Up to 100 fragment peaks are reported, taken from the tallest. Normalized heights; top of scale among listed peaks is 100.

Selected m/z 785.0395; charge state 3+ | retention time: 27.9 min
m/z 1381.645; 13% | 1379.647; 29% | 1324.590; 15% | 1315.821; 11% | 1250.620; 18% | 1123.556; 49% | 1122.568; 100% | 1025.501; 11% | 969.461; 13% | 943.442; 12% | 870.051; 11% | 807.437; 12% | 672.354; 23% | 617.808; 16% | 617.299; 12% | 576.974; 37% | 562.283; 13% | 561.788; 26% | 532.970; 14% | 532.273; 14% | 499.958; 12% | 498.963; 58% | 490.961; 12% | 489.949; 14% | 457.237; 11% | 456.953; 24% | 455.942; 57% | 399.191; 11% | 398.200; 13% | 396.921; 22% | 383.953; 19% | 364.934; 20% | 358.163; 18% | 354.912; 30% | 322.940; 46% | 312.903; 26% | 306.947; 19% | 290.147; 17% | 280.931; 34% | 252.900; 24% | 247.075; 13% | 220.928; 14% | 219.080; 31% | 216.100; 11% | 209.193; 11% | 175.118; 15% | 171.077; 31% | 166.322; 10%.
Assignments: {"y1": 175.118, "y2": 290.147, "y4": 532.273, "y6": 807.437, "y8": 1025.501, "y9": 1122.568, "y9^2": 561.788, "y10": 1250.620, "y11": 1379.647, "y16^2": 969.461, "b2": 216.100, "y10-17^2": 617.299, "b4-18": 398.200, "b4-17": 399.191, "internal IED": 358.163}
Possible peptides:
1. QSTVGNC[Carbamidomethyl]NIEQPSMFKIEDR, probability 0.99
Calculated monoisotopic mass: 2352.0838 Da
Mass error: +5.5 ppm
Matched intensity: 30%
Cleavages seen: 10 of 19
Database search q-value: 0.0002

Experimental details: Recorded for this sample: organism: Plasmodium falciparum; strain: NF54; extract: streptavidin pull-down of biotinylated proteins; method: nanoLC-MS/MS Orbitrap Exploris 480 DDA positive mode. Protein digestion was performed with trypsin. Tandem mass spectra were obtained by HCD.